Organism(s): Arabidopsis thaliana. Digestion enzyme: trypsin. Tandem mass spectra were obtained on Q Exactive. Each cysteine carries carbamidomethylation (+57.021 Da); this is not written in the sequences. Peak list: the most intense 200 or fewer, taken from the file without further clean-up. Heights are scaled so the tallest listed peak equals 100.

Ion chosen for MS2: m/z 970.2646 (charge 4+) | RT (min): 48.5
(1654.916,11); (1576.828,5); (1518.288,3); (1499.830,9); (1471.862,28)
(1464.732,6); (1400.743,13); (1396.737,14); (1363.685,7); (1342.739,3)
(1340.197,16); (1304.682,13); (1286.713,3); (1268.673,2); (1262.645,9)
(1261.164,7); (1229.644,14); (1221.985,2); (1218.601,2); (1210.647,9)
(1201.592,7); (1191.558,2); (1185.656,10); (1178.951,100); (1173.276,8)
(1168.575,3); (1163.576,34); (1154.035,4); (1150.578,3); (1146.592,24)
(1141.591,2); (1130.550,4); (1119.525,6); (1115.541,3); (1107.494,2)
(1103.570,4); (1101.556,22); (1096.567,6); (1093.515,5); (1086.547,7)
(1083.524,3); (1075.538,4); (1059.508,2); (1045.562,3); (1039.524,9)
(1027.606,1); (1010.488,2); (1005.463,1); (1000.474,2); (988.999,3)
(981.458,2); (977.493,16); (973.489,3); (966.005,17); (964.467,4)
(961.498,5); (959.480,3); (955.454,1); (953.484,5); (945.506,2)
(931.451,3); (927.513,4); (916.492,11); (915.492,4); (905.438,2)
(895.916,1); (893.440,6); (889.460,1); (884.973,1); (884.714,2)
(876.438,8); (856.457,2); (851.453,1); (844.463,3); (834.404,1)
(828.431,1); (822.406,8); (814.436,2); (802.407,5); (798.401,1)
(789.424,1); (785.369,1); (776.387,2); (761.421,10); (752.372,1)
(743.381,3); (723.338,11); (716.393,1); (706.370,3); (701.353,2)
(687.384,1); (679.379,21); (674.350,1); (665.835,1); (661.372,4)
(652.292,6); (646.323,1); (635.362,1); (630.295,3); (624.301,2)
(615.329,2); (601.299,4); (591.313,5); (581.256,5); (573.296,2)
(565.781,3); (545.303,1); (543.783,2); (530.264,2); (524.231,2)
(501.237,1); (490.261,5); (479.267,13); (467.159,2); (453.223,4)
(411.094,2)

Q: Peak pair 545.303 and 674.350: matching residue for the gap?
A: The distance between the peaks is 129.047, which fits the residue mass of glutamate (E), 129.043.

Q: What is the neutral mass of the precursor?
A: 3877.029 Da = 4 × (m/z − 1.00728).

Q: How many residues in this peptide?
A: Peptide length = 34 residues.

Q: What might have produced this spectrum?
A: TNKPQFQEIIASTKTLTAEAESFLKEGIQEQLER
Conf.: 99%

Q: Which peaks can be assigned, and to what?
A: 543.783 b9²⁺ | 545.303 y4 | 615.329 y10²⁺ | 674.350 y5 | 802.407 y6 | 844.463 b15²⁺ | 915.492 y7 | 916.492 y32⁴⁺ | 953.484 y16²⁺ | 966.005 precursor-NH3⁴⁺ | 988.999 y17²⁺ | 1039.524 y18²⁺ | 1101.556 y9 | 1146.592 y20²⁺ | 1178.951 y31³⁺ | 1210.647 y21²⁺ | 1229.644 y10 | 1261.164 y22²⁺ | 1304.682 y23²⁺ | 1340.197 y24²⁺ | 1342.739 y11 | 1396.737 y25²⁺ | 1576.828 y13